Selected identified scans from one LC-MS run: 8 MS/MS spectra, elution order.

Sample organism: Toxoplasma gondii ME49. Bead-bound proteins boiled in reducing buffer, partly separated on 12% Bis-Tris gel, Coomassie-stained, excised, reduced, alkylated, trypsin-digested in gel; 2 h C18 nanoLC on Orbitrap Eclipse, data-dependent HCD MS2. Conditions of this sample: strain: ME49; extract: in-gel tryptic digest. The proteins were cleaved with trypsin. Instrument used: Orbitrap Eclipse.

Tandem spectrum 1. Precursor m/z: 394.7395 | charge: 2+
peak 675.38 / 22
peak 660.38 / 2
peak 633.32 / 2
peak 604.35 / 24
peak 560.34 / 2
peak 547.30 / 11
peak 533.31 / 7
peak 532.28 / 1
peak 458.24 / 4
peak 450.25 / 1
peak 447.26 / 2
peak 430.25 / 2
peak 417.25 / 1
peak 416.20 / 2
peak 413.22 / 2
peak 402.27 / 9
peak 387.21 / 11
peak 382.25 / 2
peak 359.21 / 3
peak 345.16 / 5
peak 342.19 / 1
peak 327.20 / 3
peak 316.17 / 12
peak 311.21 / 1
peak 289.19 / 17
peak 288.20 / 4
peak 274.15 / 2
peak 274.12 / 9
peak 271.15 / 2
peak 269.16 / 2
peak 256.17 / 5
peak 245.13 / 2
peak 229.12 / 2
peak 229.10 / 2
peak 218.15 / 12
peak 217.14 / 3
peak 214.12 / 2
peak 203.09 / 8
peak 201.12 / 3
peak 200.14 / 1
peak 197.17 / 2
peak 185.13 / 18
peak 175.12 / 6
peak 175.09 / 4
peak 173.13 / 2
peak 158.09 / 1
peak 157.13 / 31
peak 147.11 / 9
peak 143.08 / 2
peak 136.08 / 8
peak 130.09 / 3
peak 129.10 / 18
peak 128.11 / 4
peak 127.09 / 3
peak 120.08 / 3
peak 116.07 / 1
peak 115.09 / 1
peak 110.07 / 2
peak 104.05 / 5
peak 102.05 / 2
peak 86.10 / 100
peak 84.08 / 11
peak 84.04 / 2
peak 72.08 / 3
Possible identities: {"LAAMIAAK": "99%"}
Peak identities:
peak 675.38 / 22 y7
peak 660.38 / 2 ?
peak 633.32 / 2 ?
peak 604.35 / 24 y6
peak 560.34 / 2 ?
peak 547.30 / 11 ?
peak 533.31 / 7 y5
peak 532.28 / 1 ?
peak 458.24 / 4 ?
peak 450.25 / 1 ?
peak 447.26 / 2 ?
peak 430.25 / 2 ?
peak 417.25 / 1 ?
peak 416.20 / 2 ?
peak 413.22 / 2 ?
peak 402.27 / 9 y4
peak 387.21 / 11 b4
peak 382.25 / 2 ?
peak 359.21 / 3 a4
peak 345.16 / 5 ?
peak 342.19 / 1 ?
peak 327.20 / 3 ?
peak 316.17 / 12 internal-AMI
peak 311.21 / 1 ?
peak 289.19 / 17 y3
peak 288.20 / 4 ?
peak 274.15 / 2 ?
peak 274.12 / 9 internal-AAM
peak 271.15 / 2 ?
peak 269.16 / 2 ?
peak 256.17 / 5 b3
peak 245.13 / 2 internal-MI
peak 229.12 / 2 ?
peak 229.10 / 2 ?
peak 218.15 / 12 y2
peak 217.14 / 3 internal-MI-CO
peak 214.12 / 2 ?
peak 203.09 / 8 internal-AM
peak 201.12 / 3 y2-NH3
peak 200.14 / 1 y2-H2O
peak 197.17 / 2 ?
peak 185.13 / 18 b2
peak 175.12 / 6 ?
peak 175.09 / 4 internal-AM-CO
peak 173.13 / 2 ?
peak 158.09 / 1 ?
peak 157.13 / 31 a2
peak 147.11 / 9 y1
peak 143.08 / 2 internal-AA
peak 136.08 / 8 ?
peak 130.09 / 3 y1-NH3
peak 129.10 / 18 y1-H2O
peak 128.11 / 4 ?
peak 127.09 / 3 ?
peak 120.08 / 3 ?
peak 116.07 / 1 ?
peak 115.09 / 1 internal-AA-CO
peak 110.07 / 2 ?
peak 104.05 / 5 immonium M
peak 102.05 / 2 ?
peak 86.10 / 100 immonium L/I
peak 84.08 / 11 immonium K-NH3
peak 84.04 / 2 ?
peak 72.08 / 3 ?

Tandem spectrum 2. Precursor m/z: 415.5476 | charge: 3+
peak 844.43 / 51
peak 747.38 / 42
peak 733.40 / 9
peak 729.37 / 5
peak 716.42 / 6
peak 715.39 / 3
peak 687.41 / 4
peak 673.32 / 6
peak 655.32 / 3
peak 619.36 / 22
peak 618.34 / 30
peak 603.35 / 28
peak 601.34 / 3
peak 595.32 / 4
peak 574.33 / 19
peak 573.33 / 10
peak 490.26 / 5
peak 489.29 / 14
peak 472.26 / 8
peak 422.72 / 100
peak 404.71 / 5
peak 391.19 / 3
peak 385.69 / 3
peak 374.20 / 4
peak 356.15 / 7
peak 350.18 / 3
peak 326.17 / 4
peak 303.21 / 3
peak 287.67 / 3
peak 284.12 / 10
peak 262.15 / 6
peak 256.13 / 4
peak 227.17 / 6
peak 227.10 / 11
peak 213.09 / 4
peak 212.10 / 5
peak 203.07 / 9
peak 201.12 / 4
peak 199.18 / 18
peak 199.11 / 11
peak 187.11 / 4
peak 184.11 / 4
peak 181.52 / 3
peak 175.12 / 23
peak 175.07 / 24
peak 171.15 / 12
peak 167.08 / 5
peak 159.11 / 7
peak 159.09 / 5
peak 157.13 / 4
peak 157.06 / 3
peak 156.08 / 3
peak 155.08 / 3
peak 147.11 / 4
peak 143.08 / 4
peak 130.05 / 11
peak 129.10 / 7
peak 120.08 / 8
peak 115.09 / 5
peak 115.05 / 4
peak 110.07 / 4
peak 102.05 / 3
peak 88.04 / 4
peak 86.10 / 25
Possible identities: {"DSVVPEEWKR": "99%"}
Peak identities:
peak 844.43 / 51 y6
peak 747.38 / 42 y5
peak 733.40 / 9 ?
peak 729.37 / 5 y5-H2O
peak 716.42 / 6 ?
peak 715.39 / 3 ?
peak 687.41 / 4 ?
peak 673.32 / 6 ?
peak 655.32 / 3 ?
peak 619.36 / 22 ?
peak 618.34 / 30 y4
peak 603.35 / 28 ?
peak 601.34 / 3 ?
peak 595.32 / 4 ?
peak 574.33 / 19 ?
peak 573.33 / 10 ?
peak 490.26 / 5 ?
peak 489.29 / 14 y3
peak 472.26 / 8 y7²⁺
peak 422.72 / 100 y6²⁺
peak 404.71 / 5 ?
peak 391.19 / 3 ?
peak 385.69 / 3 ?
peak 374.20 / 4 y5²⁺
peak 356.15 / 7 internal-PEE
peak 350.18 / 3 ?
peak 326.17 / 4 internal-VPE
peak 303.21 / 3 y2
peak 287.67 / 3 ?
peak 284.12 / 10 b3-H2O
peak 262.15 / 6 ?
peak 256.13 / 4 ?
peak 227.17 / 6 ?
peak 227.10 / 11 internal-PE
peak 213.09 / 4 ?
peak 212.10 / 5 ?
peak 203.07 / 9 b2
peak 201.12 / 4 ?
peak 199.18 / 18 ?
peak 199.11 / 11 internal-PE-CO
peak 187.11 / 4 internal-SV
peak 184.11 / 4 ?
peak 181.52 / 3 ?
peak 175.12 / 23 y1
peak 175.07 / 24 a2
peak 171.15 / 12 ?
peak 167.08 / 5 ?
peak 159.11 / 7 internal-SV-CO
peak 159.09 / 5 immonium W
peak 157.13 / 4 ?
peak 157.06 / 3 ?
peak 156.08 / 3 ?
peak 155.08 / 3 ?
peak 147.11 / 4 ?
peak 143.08 / 4 ?
peak 130.05 / 11 ?
peak 129.10 / 7 ?
peak 120.08 / 8 ?
peak 115.09 / 5 ?
peak 115.05 / 4 ?
peak 110.07 / 4 ?
peak 102.05 / 3 immonium E
peak 88.04 / 4 a1
peak 86.10 / 25 ?

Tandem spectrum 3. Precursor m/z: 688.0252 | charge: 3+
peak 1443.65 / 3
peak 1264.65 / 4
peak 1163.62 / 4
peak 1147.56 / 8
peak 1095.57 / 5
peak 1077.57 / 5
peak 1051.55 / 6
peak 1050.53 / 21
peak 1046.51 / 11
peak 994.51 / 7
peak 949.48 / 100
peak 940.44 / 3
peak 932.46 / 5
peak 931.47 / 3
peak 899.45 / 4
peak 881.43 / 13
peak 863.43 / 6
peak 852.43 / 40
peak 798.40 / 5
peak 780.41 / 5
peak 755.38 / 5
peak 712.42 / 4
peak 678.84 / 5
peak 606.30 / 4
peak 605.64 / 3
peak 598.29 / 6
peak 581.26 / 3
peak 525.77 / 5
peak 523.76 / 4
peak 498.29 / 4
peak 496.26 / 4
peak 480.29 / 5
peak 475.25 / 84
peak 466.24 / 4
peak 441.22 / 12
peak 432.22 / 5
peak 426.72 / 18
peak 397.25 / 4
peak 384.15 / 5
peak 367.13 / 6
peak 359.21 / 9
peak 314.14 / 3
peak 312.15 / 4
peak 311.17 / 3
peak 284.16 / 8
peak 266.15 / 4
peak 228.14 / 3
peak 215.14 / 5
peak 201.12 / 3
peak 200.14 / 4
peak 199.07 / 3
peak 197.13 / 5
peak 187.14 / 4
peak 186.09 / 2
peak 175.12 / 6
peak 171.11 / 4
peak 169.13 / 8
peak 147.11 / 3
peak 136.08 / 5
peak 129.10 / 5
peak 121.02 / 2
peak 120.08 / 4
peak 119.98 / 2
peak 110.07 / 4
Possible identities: {"QGSEPVSLTLTPPSATHPSR": "99%"}
Peak identities:
peak 1443.65 / 3 ?
peak 1264.65 / 4 y12
peak 1163.62 / 4 y11
peak 1147.56 / 8 ?
peak 1095.57 / 5 b11-H2O
peak 1077.57 / 5 ?
peak 1051.55 / 6 ?
peak 1050.53 / 21 y10
peak 1046.51 / 11 ?
peak 994.51 / 7 b10-H2O
peak 949.48 / 100 y9
peak 940.44 / 3 ?
peak 932.46 / 5 y9-NH3
peak 931.47 / 3 y9-H2O
peak 899.45 / 4 b9
peak 881.43 / 13 b9-H2O
peak 863.43 / 6 ?
peak 852.43 / 40 y8
peak 798.40 / 5 b8
peak 780.41 / 5 ?
peak 755.38 / 5 y7
peak 712.42 / 4 ?
peak 678.84 / 5 ?
peak 606.30 / 4 ?
peak 605.64 / 3 ?
peak 598.29 / 6 b6
peak 581.26 / 3 b6-NH3
peak 525.77 / 5 y10²⁺
peak 523.76 / 4 ?
peak 498.29 / 4 internal-PVSLT
peak 496.26 / 4 y4
peak 480.29 / 5 ?
peak 475.25 / 84 y9²⁺
peak 466.24 / 4 y9-H2O²⁺
peak 441.22 / 12 ?
peak 432.22 / 5 ?
peak 426.72 / 18 y8²⁺
peak 397.25 / 4 internal-PVSL
peak 384.15 / 5 b4-H2O
peak 367.13 / 6 ?
peak 359.21 / 9 y3
peak 314.14 / 3 ?
peak 312.15 / 4 ?
peak 311.17 / 3 ?
peak 284.16 / 8 internal-PVS
peak 266.15 / 4 internal-PVS-H2O
peak 228.14 / 3 ?
peak 215.14 / 5 internal-LT
peak 201.12 / 3 internal-SL
peak 200.14 / 4 ?
peak 199.07 / 3 ?
peak 197.13 / 5 internal-PV
peak 187.14 / 4 internal-LT-CO
peak 186.09 / 2 b2
peak 175.12 / 6 y1
peak 171.11 / 4 ?
peak 169.13 / 8 internal-PV-CO
peak 147.11 / 3 ?
peak 136.08 / 5 ?
peak 129.10 / 5 ?
peak 121.02 / 2 ?
peak 120.08 / 4 ?
peak 119.98 / 2 ?
peak 110.07 / 4 immonium H

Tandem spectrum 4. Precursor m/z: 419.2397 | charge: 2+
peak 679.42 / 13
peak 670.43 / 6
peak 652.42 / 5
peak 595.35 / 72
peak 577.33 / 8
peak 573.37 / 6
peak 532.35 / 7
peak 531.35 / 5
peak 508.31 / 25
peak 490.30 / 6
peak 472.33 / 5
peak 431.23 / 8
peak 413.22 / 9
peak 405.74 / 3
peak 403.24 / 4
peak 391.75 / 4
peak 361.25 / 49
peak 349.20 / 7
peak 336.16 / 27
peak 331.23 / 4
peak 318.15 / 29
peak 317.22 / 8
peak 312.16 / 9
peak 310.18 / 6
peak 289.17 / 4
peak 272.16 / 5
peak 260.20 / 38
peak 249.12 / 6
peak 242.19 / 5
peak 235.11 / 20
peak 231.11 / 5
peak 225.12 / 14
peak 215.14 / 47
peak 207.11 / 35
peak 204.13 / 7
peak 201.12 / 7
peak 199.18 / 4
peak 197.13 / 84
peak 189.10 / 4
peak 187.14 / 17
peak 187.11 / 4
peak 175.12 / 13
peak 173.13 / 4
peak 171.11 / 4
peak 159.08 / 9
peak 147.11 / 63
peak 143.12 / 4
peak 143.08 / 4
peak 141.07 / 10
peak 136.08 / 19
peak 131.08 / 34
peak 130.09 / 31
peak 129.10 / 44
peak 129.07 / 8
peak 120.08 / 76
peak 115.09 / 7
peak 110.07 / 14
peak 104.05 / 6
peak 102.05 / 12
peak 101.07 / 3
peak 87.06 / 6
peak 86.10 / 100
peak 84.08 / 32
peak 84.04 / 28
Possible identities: {"ELSFTLK": "99%"}
Peak identities:
peak 679.42 / 13 ?
peak 670.43 / 6 ?
peak 652.42 / 5 ?
peak 595.35 / 72 y5
peak 577.33 / 8 y5-H2O
peak 573.37 / 6 ?
peak 532.35 / 7 ?
peak 531.35 / 5 ?
peak 508.31 / 25 y4
peak 490.30 / 6 y4-H2O
peak 472.33 / 5 ?
peak 431.23 / 8 ?
peak 413.22 / 9 ?
peak 405.74 / 3 ?
peak 403.24 / 4 ?
peak 391.75 / 4 ?
peak 361.25 / 49 y3
peak 349.20 / 7 ?
peak 336.16 / 27 internal-SFT
peak 331.23 / 4 ?
peak 318.15 / 29 internal-SFT-H2O
peak 317.22 / 8 ?
peak 312.16 / 9 b3-H2O
peak 310.18 / 6 ?
peak 289.17 / 4 y5-H2O²⁺
peak 272.16 / 5 ?
peak 260.20 / 38 y2
peak 249.12 / 6 internal-FT
peak 242.19 / 5 y2-H2O
peak 235.11 / 20 internal-SF
peak 231.11 / 5 internal-FT-H2O
peak 225.12 / 14 b2-H2O
peak 215.14 / 47 a2
peak 207.11 / 35 internal-SF-CO
peak 204.13 / 7 ?
peak 201.12 / 7 internal-LS
peak 199.18 / 4 ?
peak 197.13 / 84 ?
peak 189.10 / 4 ?
peak 187.14 / 17 ?
peak 187.11 / 4 ?
peak 175.12 / 13 ?
peak 173.13 / 4 internal-LS-CO
peak 171.11 / 4 ?
peak 159.08 / 9 ?
peak 147.11 / 63 y1
peak 143.12 / 4 ?
peak 143.08 / 4 ?
peak 141.07 / 10 ?
peak 136.08 / 19 ?
peak 131.08 / 34 ?
peak 130.09 / 31 y1-NH3
peak 129.10 / 44 y1-H2O
peak 129.07 / 8 ?
peak 120.08 / 76 immonium F
peak 115.09 / 7 ?
peak 110.07 / 14 ?
peak 104.05 / 6 ?
peak 102.05 / 12 a1
peak 101.07 / 3 ?
peak 87.06 / 6 ?
peak 86.10 / 100 immonium L/I
peak 84.08 / 32 immonium K-NH3
peak 84.04 / 28 immonium E-H2O

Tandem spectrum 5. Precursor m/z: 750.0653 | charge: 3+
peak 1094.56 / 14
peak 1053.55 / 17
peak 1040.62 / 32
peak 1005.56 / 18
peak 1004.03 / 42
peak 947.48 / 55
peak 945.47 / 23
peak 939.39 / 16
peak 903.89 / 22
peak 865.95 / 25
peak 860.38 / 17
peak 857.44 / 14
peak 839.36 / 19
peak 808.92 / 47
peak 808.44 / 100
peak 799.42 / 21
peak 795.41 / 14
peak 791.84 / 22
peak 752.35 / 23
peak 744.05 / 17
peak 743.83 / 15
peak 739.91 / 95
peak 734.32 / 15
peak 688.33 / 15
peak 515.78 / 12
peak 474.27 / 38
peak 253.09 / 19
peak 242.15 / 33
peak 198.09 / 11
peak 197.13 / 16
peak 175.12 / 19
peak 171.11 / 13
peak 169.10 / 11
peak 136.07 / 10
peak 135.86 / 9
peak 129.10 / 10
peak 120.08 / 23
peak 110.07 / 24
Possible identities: {"AAVLYDHPNAQIRPIDLGER": "90%"}
Peak identities:
peak 1094.56 / 14 ?
peak 1053.55 / 17 y18²⁺
peak 1040.62 / 32 ?
peak 1005.56 / 18 ?
peak 1004.03 / 42 y17²⁺
peak 947.48 / 55 y16²⁺
peak 945.47 / 23 ?
peak 939.39 / 16 ?
peak 903.89 / 22 ?
peak 865.95 / 25 y15²⁺
peak 860.38 / 17 ?
peak 857.44 / 14 y15-NH3²⁺
peak 839.36 / 19 ?
peak 808.92 / 47 ?
peak 808.44 / 100 y14²⁺
peak 799.42 / 21 y7
peak 795.41 / 14 ?
peak 791.84 / 22 ?
peak 752.35 / 23 ?
peak 744.05 / 17 ?
peak 743.83 / 15 ?
peak 739.91 / 95 y13²⁺
peak 734.32 / 15 ?
peak 688.33 / 15 ?
peak 515.78 / 12 ?
peak 474.27 / 38 y4
peak 253.09 / 19 internal-DH
peak 242.15 / 33 b3
peak 198.09 / 11 ?
peak 197.13 / 16 ?
peak 175.12 / 19 y1
peak 171.11 / 13 internal-AV
peak 169.10 / 11 ?
peak 136.07 / 10 immonium Y
peak 135.86 / 9 ?
peak 129.10 / 10 ?
peak 120.08 / 23 ?
peak 110.07 / 24 immonium H

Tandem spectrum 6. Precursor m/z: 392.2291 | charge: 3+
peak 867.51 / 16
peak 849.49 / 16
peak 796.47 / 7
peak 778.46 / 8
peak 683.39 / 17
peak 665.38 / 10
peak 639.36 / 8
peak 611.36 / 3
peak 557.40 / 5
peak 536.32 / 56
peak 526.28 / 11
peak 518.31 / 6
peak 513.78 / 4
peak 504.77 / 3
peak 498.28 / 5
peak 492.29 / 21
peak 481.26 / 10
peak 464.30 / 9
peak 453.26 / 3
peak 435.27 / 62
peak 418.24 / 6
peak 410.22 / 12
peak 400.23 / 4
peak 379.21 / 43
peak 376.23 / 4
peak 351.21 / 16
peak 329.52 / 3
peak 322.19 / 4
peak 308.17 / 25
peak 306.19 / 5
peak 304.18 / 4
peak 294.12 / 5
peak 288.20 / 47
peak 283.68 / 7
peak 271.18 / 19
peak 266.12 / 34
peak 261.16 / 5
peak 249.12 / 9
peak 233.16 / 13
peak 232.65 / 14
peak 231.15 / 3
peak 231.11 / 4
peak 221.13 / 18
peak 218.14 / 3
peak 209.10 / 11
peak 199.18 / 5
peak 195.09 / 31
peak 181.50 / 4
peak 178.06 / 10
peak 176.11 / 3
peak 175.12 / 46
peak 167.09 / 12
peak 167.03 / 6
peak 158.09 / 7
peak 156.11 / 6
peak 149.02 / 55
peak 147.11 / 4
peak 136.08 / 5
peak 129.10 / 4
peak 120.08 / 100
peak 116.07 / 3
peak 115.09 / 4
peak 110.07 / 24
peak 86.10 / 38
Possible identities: {"IGHALFTFLR": "99%"}
Peak identities:
peak 867.51 / 16 y7
peak 849.49 / 16 y7-H2O
peak 796.47 / 7 y6
peak 778.46 / 8 y6-H2O
peak 683.39 / 17 y5
peak 665.38 / 10 y5-H2O
peak 639.36 / 8 b6
peak 611.36 / 3 a6
peak 557.40 / 5 ?
peak 536.32 / 56 y4
peak 526.28 / 11 ?
peak 518.31 / 6 y4-H2O
peak 513.78 / 4 ?
peak 504.77 / 3 ?
peak 498.28 / 5 ?
peak 492.29 / 21 b5
peak 481.26 / 10 ?
peak 464.30 / 9 a5
peak 453.26 / 3 ?
peak 435.27 / 62 y3
peak 418.24 / 6 y3-NH3
peak 410.22 / 12 ?
peak 400.23 / 4 ?
peak 379.21 / 43 b4
peak 376.23 / 4 ?
peak 351.21 / 16 a4
peak 329.52 / 3 ?
peak 322.19 / 4 internal-HAL
peak 308.17 / 25 b3
peak 306.19 / 5 ?
peak 304.18 / 4 ?
peak 294.12 / 5 ?
peak 288.20 / 47 y2
peak 283.68 / 7 ?
peak 271.18 / 19 y2-NH3
peak 266.12 / 34 internal-GHA
peak 261.16 / 5 internal-LF
peak 249.12 / 9 internal-FT
peak 233.16 / 13 internal-LF-CO
peak 232.65 / 14 ?
peak 231.15 / 3 ?
peak 231.11 / 4 internal-FT-H2O
peak 221.13 / 18 internal-FT-CO
peak 218.14 / 3 y3²⁺
peak 209.10 / 11 internal-HA
peak 199.18 / 5 ?
peak 195.09 / 31 internal-GH
peak 181.50 / 4 ?
peak 178.06 / 10 ?
peak 176.11 / 3 ?
peak 175.12 / 46 y1
peak 167.09 / 12 internal-GH-CO
peak 167.03 / 6 ?
peak 158.09 / 7 y1-NH3
peak 156.11 / 6 ?
peak 149.02 / 55 ?
peak 147.11 / 4 ?
peak 136.08 / 5 ?
peak 129.10 / 4 ?
peak 120.08 / 100 immonium F
peak 116.07 / 3 ?
peak 115.09 / 4 ?
peak 110.07 / 24 immonium H
peak 86.10 / 38 immonium L/I

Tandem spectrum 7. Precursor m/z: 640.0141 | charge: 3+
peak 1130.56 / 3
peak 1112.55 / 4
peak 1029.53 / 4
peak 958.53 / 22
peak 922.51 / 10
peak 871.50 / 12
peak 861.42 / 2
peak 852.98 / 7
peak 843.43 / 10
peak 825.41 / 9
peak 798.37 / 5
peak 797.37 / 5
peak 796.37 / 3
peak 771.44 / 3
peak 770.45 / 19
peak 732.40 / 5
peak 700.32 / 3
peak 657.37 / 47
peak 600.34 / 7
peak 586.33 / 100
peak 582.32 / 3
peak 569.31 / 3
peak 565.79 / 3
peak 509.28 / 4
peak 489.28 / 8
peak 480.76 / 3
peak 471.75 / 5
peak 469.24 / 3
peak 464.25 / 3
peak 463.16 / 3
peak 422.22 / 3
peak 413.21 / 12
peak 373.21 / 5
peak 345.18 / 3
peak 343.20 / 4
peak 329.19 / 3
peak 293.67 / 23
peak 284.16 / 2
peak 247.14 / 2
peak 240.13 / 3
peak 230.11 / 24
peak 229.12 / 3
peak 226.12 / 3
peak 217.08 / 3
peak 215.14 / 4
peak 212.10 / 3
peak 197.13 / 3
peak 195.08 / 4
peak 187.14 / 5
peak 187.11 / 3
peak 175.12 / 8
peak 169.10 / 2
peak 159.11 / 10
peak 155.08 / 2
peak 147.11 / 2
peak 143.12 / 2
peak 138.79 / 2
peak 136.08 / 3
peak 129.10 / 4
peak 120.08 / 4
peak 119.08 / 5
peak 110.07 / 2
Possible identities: {"TQLGSLSSSVSTLAPGASVR": "99%"}
Peak identities:
peak 1130.56 / 3 b12-H2O
peak 1112.55 / 4 ?
peak 1029.53 / 4 ?
peak 958.53 / 22 y10
peak 922.51 / 10 ?
peak 871.50 / 12 y9
peak 861.42 / 2 b9
peak 852.98 / 7 ?
peak 843.43 / 10 b9-H2O
peak 825.41 / 9 ?
peak 798.37 / 5 ?
peak 797.37 / 5 ?
peak 796.37 / 3 ?
peak 771.44 / 3 ?
peak 770.45 / 19 y8
peak 732.40 / 5 ?
peak 700.32 / 3 ?
peak 657.37 / 47 y7
peak 600.34 / 7 b6
peak 586.33 / 100 y6
peak 582.32 / 3 b6-H2O
peak 569.31 / 3 ?
peak 565.79 / 3 ?
peak 509.28 / 4 ?
peak 489.28 / 8 y5
peak 480.76 / 3 ?
peak 471.75 / 5 ?
peak 469.24 / 3 b5-H2O
peak 464.25 / 3 ?
peak 463.16 / 3 ?
peak 422.22 / 3 ?
peak 413.21 / 12 ?
peak 373.21 / 5 internal-STLA
peak 345.18 / 3 internal-GSLS
peak 343.20 / 4 b3
peak 329.19 / 3 y7²⁺
peak 293.67 / 23 y6²⁺
peak 284.16 / 2 ?
peak 247.14 / 2 ?
peak 240.13 / 3 ?
peak 230.11 / 24 b2
peak 229.12 / 3 ?
peak 226.12 / 3 internal-APG
peak 217.08 / 3 ?
peak 215.14 / 4 internal-TL
peak 212.10 / 3 b2-H2O
peak 197.13 / 3 internal-TL-H2O
peak 195.08 / 4 ?
peak 187.14 / 5 internal-TL-CO
peak 187.11 / 3 internal-SV
peak 175.12 / 8 y1
peak 169.10 / 2 internal-AP
peak 159.11 / 10 internal-SV-CO
peak 155.08 / 2 internal-PG
peak 147.11 / 2 ?
peak 143.12 / 2 ?
peak 138.79 / 2 ?
peak 136.08 / 3 ?
peak 129.10 / 4 ?
peak 120.08 / 4 ?
peak 119.08 / 5 ?
peak 110.07 / 2 ?

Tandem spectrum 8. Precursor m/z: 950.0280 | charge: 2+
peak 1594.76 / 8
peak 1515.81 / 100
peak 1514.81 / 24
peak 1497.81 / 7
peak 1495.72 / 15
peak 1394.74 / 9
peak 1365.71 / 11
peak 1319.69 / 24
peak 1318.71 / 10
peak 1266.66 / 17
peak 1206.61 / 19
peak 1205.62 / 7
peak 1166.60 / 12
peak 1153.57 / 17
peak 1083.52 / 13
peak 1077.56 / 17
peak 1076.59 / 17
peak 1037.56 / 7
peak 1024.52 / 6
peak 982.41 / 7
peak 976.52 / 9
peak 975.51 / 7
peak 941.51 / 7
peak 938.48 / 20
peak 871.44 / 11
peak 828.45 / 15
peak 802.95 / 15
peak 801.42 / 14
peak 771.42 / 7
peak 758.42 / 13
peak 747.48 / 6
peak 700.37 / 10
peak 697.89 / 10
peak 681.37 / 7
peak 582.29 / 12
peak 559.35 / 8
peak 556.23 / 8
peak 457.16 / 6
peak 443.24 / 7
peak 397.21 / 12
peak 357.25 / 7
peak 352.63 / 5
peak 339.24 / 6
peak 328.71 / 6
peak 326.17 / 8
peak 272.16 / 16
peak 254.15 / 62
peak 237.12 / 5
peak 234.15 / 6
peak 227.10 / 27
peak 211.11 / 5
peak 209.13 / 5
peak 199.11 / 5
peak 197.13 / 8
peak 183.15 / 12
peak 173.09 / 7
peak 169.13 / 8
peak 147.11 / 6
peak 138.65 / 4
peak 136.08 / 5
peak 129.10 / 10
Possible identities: {"ATVIPVIETFGPDGELLK": "99%"}
Peak identities:
peak 1594.76 / 8 ?
peak 1515.81 / 100 ?
peak 1514.81 / 24 y14
peak 1497.81 / 7 y14-NH3
peak 1495.72 / 15 ?
peak 1394.74 / 9 ?
peak 1365.71 / 11 ?
peak 1319.69 / 24 ?
peak 1318.71 / 10 y12
peak 1266.66 / 17 ?
peak 1206.61 / 19 ?
peak 1205.62 / 7 y11
peak 1166.60 / 12 ?
peak 1153.57 / 17 ?
peak 1083.52 / 13 ?
peak 1077.56 / 17 ?
peak 1076.59 / 17 ?
peak 1037.56 / 7 ?
peak 1024.52 / 6 ?
peak 982.41 / 7 ?
peak 976.52 / 9 ?
peak 975.51 / 7 y9
peak 941.51 / 7 precursor-NH3²⁺
peak 938.48 / 20 ?
peak 871.44 / 11 ?
peak 828.45 / 15 y8
peak 802.95 / 15 ?
peak 801.42 / 14 ?
peak 771.42 / 7 y7
peak 758.42 / 13 ?
peak 747.48 / 6 ?
peak 700.37 / 10 ?
peak 697.89 / 10 ?
peak 681.37 / 7 ?
peak 582.29 / 12 ?
peak 559.35 / 8 y5
peak 556.23 / 8 ?
peak 457.16 / 6 ?
peak 443.24 / 7 ?
peak 397.21 / 12 ?
peak 357.25 / 7 ?
peak 352.63 / 5 ?
peak 339.24 / 6 ?
peak 328.71 / 6 ?
peak 326.17 / 8 ?
peak 272.16 / 16 b3
peak 254.15 / 62 b3-H2O
peak 237.12 / 5 ?
peak 234.15 / 6 ?
peak 227.10 / 27 ?
peak 211.11 / 5 ?
peak 209.13 / 5 ?
peak 199.11 / 5 ?
peak 197.13 / 8 ?
peak 183.15 / 12 ?
peak 173.09 / 7 b2
peak 169.13 / 8 ?
peak 147.11 / 6 y1
peak 138.65 / 4 ?
peak 136.08 / 5 ?
peak 129.10 / 10 y1-H2O